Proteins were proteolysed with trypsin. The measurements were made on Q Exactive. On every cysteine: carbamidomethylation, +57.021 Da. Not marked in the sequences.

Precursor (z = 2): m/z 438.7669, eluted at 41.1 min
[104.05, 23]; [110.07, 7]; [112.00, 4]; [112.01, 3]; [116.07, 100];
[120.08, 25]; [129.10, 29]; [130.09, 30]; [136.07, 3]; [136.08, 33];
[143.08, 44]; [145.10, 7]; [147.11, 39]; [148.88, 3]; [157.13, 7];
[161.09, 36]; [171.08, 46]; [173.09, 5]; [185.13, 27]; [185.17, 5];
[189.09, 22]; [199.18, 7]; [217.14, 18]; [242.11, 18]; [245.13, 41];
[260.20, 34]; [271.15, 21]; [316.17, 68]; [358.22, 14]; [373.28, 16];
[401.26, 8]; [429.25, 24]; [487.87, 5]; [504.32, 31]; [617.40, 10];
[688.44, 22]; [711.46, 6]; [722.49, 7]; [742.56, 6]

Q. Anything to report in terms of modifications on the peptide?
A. No, nothing to report.

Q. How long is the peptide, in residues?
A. Residues: 8.

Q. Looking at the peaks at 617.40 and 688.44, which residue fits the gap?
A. Gap of 71.04 observed, consistent with residue mass 71.04 for alanine (A).

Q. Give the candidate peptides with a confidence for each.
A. STALMLIK [very strong, 99%]

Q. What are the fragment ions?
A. internal-ALM 316.17; b2-H2O 171.08; y1 147.11; a2 161.09; y2 260.20; y4 504.32; y1-NH3 130.09; y1-H2O 129.10; internal-ALML 429.25; imm(M) 104.05; y6 688.44; b2 189.09; b3-H2O 242.11; y3 373.28; internal-LML 358.22; y5 617.40

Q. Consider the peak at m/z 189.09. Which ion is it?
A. m/z 189.09 is labelled b2, which refers to the first 2 residues (ST), charge 1+.

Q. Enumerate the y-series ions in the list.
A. y1, y2, y3, y4, y5 and y6.

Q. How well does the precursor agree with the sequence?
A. Since the calculated m/z is 438.7648, the error works out to +4.8 ppm.